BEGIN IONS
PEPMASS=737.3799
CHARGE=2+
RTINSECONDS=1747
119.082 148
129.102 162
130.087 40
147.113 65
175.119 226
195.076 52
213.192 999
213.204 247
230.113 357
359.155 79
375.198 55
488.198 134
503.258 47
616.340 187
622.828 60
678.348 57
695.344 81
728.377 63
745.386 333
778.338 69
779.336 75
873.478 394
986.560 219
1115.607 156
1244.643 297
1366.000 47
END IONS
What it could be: {"TQEELKELQAER": "99%"}
Chemical formula: C61H104N18O24 | Intensity explained: 57% | Cleavages seen: 9 of 11 | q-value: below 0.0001 | Source protein: Cingulin (CGN, Q9P2M7) | Measured neutral mass: 1472.745 Da
Fragment ions: 175.119 = y(1), 230.113 = b(2), 359.155 = b(3), 375.198 = y(3), 488.198 = b(4), 503.258 = y(4), 616.340 = y(5), 622.828 = y(10)++, 678.348 = y(11)-NH3++, 728.377 = precursor-H2O++, 745.386 = y(6), 873.478 = y(7), 986.560 = y(8), 1115.607 = y(9), 1244.643 = y(10)

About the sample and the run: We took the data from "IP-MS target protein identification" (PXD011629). Experimental condition: material: SDS-PAGE gel band of immunoprecipitate; treatment: immunoprecipitation with monoclonal antibody; extract: antibody pull-down, in-gel digest. Proteolysis: trypsin. Fragmented by HCD.